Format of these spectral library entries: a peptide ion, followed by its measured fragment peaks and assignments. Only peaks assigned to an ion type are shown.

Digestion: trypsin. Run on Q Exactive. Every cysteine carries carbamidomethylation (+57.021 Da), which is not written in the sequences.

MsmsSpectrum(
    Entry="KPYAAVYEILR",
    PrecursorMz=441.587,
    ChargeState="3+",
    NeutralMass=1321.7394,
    peaks=[(102.056, 88, "Imm-E"), (112.087, 13, "Imm-R-NH3"), (136.076, 1000, "Imm-Y"), (158.092, 49, "y1-NH3"), (175.119, 375, "y1"), (199.181, 29, "int. IL-CO"), (209.128, 12, "b2-NH3"), (215.140, 41, "int. EI-CO"), (226.155, 62, "b2"), (227.175, 18, "int. IL"), (233.128, 50, "int. PY-CO"), (235.109, 16, "int. YA"), (243.134, 28, "int. EI"), (261.123, 81, "int. PY"), (265.118, 109, "int. YE-CO"), (271.176, 129, "y2-NH3"), (288.203, 218, "y2"), (293.113, 154, "int. YE"), (306.146, 38, "int. YAA"), (332.161, 216, "int. PYA"), (347.201, 12, "y5++"), (371.207, 78, "b3-H2O"), (384.260, 24, "y3-NH3"), (389.219, 82, "b3"), (401.287, 619, "y3"), (403.198, 316, "int. PYAA"), (406.197, 32, "int. YEI"), (460.256, 157, "b4"), (502.266, 85, "int. PYAAV"), (503.302, 18, "a5"), (512.319, 178, "y4-H2O"), (513.281, 16, "b5-H2O"), (530.331, 847, "y4"), (531.294, 714, "b5"), (602.368, 105, "a6"), (612.351, 23, "b6-H2O"), (630.361, 662, "b6"), (693.394, 775, "y5"), (792.460, 12, "y6"), (793.421, 93, "b7"), (922.470, 19, "b8")]
)
P(correct): 99%

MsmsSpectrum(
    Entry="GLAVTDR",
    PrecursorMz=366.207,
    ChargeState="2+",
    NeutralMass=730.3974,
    peaks=[(72.082, 69, "Imm-V"), (74.061, 46, "Imm-T"), (86.097, 1000, "Imm-L/I"), (143.118, 411, "a2"), (158.093, 10, "y1-NH3"), (171.113, 153, "b2"), (175.119, 122, "y1"), (199.073, 49, "int. TD-H2O"), (217.083, 26, "int. TD"), (242.150, 35, "b3"), (273.120, 22, "y2-NH3"), (374.169, 29, "y3-NH3"), (391.193, 136, "y3"), (490.262, 131, "y4"), (561.299, 359, "y5")]
)
P(correct): 90%

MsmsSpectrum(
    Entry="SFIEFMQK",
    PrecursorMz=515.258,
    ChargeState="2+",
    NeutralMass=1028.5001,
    peaks=[(84.045, 35, "Imm-E-H2O"), (84.081, 73, "Imm-K-NH3"), (86.097, 467, "Imm-L/I"), (101.071, 45, "Imm-Q"), (102.055, 25, "Imm-E"), (104.053, 69, "Imm-M"), (120.081, 241, "Imm-F"), (129.103, 81, "y1-H2O"), (130.087, 27, "y1-NH3"), (147.113, 60, "y1"), (207.113, 1000, "a2"), (215.139, 60, "int. IE-CO"), (235.108, 209, "b2"), (243.134, 138, "int. IE"), (249.123, 24, "int. EF-CO"), (251.122, 29, "int. FM-CO"), (257.161, 86, "y2-H2O"), (258.145, 165, "y2-NH3"), (259.109, 15, "int. EF-H2O"), (275.171, 92, "y2"), (277.118, 60, "int. EF"), (279.116, 28, "int. FM"), (390.148, 36, "int. EFM-H2O"), (390.202, 142, "int. FIE"), (406.212, 143, "y3"), (407.175, 36, "int. FMQ"), (408.157, 12, "int. EFM"), (521.244, 16, "int. IEFM"), (536.253, 18, "y4-NH3"), (553.280, 232, "y4"), (664.313, 72, "y5-H2O"), (682.323, 224, "y5"), (778.379, 19, "y6-NH3"), (795.406, 245, "y6")]
)
P(correct): 99%

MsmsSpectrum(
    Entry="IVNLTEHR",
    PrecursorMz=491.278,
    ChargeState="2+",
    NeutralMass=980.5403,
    peaks=[(110.072, 82, "Imm-H"), (158.093, 59, "y1-NH3"), (175.119, 410, "y1"), (185.165, 132, "a2"), (295.151, 97, "y2-NH3"), (312.178, 144, "y2"), (525.242, 1000, "y4-NH3"), (542.268, 59, "y4"), (769.395, 160, "y6"), (868.464, 42, "y7")]
)
P(correct): 99%

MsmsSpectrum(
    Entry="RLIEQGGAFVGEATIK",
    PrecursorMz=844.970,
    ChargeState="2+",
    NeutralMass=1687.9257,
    peaks=[(120.081, 62, "Imm-F"), (129.102, 102, "y1-H2O"), (130.086, 57, "y1-NH3"), (147.113, 142, "y1"), (157.097, 11, "int. VG"), (173.092, 16, "int. AT"), (187.072, 45, "int. GE"), (258.109, 51, "int. EQ"), (260.197, 67, "y2"), (361.246, 47, "y3"), (432.284, 42, "y4"), (486.769, 41, "b9++"), (512.320, 42, "b4"), (564.814, 27, "b11++"), (618.348, 39, "y6"), (629.335, 17, "b12++"), (754.417, 18, "b7"), (825.460, 188, "b8"), (835.968, 28, "precursor-H2O++"), (836.465, 115, "precursor-NH3++"), (944.530, 51, "a9"), (972.525, 212, "b9"), (1043.601, 99, "a10"), (1071.598, 237, "b10"), (1128.619, 116, "b11"), (1229.666, 58, "a12"), (1240.627, 16, "b12-NH3"), (1257.661, 229, "b12"), (1300.699, 88, "a13"), (1328.693, 101, "b13"), (1401.746, 106, "y14-H2O"), (1411.736, 129, "b14-H2O"), (1429.741, 150, "b14"), (1514.832, 64, "y15-H2O"), (1542.823, 54, "b15"), (1688.940, 1000, "precursor")]
)
P(correct): 99%